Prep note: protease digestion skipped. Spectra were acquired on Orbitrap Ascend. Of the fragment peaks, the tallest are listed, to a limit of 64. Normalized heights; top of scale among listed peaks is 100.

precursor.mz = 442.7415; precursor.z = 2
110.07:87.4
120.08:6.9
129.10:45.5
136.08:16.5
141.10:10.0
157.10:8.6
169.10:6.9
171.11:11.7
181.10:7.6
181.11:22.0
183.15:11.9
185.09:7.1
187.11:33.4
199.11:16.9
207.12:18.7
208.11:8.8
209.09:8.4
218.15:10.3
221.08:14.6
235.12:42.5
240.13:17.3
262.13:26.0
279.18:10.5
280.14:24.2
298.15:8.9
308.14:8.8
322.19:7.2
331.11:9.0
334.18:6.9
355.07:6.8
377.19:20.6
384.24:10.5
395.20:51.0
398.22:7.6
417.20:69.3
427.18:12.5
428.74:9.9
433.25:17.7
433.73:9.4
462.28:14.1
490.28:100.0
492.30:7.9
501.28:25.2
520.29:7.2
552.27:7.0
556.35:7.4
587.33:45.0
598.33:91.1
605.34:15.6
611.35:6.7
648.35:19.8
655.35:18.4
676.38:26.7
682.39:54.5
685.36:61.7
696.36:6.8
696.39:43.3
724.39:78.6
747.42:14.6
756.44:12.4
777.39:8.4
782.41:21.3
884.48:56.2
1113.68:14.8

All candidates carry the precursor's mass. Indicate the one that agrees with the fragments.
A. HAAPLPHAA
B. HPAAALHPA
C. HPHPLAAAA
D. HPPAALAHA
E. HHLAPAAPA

A = HAAPLPHAA. A count of matched b and y ions gives 11 for A, 5 for B, 4 for C, 5 for D and 3 for E.

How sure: 0.99
Identified fragments: 298.15 y3; 395.20 y4; 605.34 y6; 676.38 y7; 747.42 y8; 280.14 b3; 377.19 b4; 490.28 b5; 587.33 b6; 724.39 b7; 398.22 b8(2+); 262.13 b3-18; 181.11 a2; 462.28 a5; 696.39 a7; 240.13 int AAP; 110.07 immonium H